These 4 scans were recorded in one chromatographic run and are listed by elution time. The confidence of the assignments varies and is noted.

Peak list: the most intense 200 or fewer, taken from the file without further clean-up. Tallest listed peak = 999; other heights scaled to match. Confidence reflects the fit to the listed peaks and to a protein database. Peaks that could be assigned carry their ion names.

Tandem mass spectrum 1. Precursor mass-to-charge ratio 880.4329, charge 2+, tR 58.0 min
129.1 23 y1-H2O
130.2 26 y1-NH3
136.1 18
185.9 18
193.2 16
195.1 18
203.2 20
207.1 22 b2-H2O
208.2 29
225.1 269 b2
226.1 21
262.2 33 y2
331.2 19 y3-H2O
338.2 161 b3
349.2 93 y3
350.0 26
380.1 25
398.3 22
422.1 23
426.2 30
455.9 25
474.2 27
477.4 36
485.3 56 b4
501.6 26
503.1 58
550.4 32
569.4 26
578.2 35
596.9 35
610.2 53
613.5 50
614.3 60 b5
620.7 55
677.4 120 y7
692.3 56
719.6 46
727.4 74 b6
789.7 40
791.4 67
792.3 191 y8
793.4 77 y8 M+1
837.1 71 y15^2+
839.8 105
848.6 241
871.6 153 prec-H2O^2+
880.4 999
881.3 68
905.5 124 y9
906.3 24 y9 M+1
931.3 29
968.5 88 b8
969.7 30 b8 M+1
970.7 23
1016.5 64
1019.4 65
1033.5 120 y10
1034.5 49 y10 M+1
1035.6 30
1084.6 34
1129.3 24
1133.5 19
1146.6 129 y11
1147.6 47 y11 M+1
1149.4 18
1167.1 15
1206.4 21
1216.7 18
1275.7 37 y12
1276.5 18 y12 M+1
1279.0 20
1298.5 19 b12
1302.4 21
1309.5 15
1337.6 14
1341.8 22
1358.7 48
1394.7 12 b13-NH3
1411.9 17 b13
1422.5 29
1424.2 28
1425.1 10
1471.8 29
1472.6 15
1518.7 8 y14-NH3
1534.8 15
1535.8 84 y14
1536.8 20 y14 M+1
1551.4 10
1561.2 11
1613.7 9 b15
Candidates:
  SHLM[+15.9949]EIQLN[+0.9840]GGTISDK: confident, 98%
PTMs: oxidation on M4 and deamidation on N9

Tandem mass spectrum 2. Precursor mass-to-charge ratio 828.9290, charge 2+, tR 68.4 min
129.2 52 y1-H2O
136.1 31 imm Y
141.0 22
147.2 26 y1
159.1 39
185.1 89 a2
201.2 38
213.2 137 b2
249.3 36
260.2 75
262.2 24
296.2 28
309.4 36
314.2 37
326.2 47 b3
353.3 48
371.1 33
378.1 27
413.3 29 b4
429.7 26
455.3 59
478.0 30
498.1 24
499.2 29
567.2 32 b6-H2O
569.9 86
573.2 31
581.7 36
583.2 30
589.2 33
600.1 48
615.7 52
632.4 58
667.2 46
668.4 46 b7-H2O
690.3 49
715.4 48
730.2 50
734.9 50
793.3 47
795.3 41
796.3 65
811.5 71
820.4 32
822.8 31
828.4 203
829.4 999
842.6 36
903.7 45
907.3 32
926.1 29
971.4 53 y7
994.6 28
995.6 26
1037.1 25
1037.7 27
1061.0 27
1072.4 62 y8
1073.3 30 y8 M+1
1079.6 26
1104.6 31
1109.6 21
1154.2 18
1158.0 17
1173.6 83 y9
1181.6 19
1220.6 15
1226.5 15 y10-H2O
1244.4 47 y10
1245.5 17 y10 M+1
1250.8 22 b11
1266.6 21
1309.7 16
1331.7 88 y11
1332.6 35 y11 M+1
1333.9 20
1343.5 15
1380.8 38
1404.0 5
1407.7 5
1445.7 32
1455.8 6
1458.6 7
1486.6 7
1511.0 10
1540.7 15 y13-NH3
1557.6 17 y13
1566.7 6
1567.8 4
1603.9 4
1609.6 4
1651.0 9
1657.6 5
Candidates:
  VLISATTE[+57.0215]NTYLM[+15.9949]K: possible, 55%

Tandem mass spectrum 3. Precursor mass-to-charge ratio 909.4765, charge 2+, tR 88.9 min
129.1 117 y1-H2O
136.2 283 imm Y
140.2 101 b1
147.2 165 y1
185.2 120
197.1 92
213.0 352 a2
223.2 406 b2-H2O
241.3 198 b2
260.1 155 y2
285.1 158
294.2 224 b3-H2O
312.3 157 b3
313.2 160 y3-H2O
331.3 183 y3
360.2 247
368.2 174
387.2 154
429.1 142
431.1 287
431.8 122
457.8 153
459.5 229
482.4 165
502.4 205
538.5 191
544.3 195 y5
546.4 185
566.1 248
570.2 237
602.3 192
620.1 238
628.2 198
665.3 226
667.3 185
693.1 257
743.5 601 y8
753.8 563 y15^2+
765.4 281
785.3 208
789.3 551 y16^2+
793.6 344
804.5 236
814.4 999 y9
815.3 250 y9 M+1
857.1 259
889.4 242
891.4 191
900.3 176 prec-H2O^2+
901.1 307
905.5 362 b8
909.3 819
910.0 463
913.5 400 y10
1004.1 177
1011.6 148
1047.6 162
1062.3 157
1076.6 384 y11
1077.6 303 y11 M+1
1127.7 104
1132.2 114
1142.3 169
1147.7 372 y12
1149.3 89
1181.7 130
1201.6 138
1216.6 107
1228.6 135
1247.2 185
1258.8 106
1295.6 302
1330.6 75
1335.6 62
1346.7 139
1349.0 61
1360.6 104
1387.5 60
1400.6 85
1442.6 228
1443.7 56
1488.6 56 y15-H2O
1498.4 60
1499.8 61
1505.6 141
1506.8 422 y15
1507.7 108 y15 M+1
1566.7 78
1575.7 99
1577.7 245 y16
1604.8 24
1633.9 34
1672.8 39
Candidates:
  [+26.0157]-ITAPDM[+15.9949]AYVAGAANVAIK: likely, 75%

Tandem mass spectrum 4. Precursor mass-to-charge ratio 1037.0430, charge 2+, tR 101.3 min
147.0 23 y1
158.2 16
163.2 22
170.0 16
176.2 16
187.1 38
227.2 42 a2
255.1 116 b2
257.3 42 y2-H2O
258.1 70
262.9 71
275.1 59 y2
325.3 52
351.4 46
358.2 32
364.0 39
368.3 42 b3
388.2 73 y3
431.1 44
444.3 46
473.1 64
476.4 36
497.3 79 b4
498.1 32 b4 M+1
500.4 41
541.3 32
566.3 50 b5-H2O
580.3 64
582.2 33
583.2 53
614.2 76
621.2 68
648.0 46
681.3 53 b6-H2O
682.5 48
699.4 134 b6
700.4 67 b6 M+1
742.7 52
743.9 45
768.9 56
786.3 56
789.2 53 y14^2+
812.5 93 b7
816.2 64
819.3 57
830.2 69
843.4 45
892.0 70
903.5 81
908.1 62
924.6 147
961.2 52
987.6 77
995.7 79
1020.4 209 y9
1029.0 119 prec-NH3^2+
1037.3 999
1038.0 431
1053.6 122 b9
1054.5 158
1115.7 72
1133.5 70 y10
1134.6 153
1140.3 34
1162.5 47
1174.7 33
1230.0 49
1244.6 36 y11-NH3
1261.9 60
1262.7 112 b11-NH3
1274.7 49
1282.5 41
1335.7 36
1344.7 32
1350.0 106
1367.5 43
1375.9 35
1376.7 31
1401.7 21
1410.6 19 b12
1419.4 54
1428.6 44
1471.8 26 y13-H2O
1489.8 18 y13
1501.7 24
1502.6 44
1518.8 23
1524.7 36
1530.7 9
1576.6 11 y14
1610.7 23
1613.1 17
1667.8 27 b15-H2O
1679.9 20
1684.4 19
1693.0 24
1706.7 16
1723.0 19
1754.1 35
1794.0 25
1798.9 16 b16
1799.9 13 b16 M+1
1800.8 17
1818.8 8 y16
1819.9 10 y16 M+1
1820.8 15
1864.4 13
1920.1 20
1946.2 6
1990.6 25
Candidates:
  [+26.0157]-VELESDIKLPEMTSSIQK: likely, 80%

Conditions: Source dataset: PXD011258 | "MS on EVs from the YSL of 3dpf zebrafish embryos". Source species: Danio rerio. Recorded for this sample: material: extracellular vesicles. Digestion: trypsin. Fragmentation: HCD; instrument: LTQ Orbitrap. Fragment tolerance: 0.5 m/z.